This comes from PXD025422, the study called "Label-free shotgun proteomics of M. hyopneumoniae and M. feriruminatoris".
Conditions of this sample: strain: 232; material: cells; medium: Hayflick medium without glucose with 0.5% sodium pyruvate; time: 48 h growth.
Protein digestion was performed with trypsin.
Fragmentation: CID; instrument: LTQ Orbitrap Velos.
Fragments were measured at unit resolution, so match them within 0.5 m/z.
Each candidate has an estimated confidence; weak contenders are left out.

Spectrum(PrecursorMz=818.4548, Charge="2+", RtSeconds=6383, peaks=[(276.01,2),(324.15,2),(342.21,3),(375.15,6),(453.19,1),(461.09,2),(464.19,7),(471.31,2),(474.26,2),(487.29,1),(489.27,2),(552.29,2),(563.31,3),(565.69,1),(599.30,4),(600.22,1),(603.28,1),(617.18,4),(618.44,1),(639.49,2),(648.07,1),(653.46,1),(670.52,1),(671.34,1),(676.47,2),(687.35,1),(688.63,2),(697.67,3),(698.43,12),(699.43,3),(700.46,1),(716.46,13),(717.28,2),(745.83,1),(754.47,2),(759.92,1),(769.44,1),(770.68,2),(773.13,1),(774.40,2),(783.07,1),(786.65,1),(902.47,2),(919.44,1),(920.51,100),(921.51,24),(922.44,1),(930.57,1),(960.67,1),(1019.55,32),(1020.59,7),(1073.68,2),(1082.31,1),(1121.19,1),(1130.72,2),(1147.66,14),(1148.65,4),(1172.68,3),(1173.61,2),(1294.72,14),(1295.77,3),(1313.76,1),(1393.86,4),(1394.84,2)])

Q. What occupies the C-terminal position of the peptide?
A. Lysine, K.

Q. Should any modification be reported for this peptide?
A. The answer is no.

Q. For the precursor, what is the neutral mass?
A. From (m/z − 1.00728) × 2 we get 1634.895 Da.

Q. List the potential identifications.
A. EIVFQVPFLVTTDK
ID confidence: 0.99
Alternatives: none in contention

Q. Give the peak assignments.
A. b3 = 342.21 | y4 = 464.19 | b4-H2O = 471.31 | b4 = 489.27 | y5 = 563.31 | b5-H2O = 599.30 | y6 = 676.47 | y12(2+) = 697.67 | b6-H2O = 698.43 | b6 = 716.46 | b6 13C = 717.28 | y8-H2O = 902.47 | y8 = 920.51 | y8 13C = 921.51 | y9 = 1019.55 | y9 13C = 1020.59 | y10-NH3 = 1130.72 | y10 = 1147.66 | y10 13C = 1148.65 | b10 = 1172.68 | b10 13C = 1173.61 | y11 = 1294.72 | y11 13C = 1295.77 | y12 = 1393.86 | y12 13C = 1394.84

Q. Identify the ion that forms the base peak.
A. m/z 920.51 = y8; the last 8 residues (PFLVTTDK), charge 1+.

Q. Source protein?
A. Magnesium transporter MgtE (mgtE, Q600H0, Mesomycoplasma hyopneumoniae), residues 198 to 211.

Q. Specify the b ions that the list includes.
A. b3, b4, b6 and b10.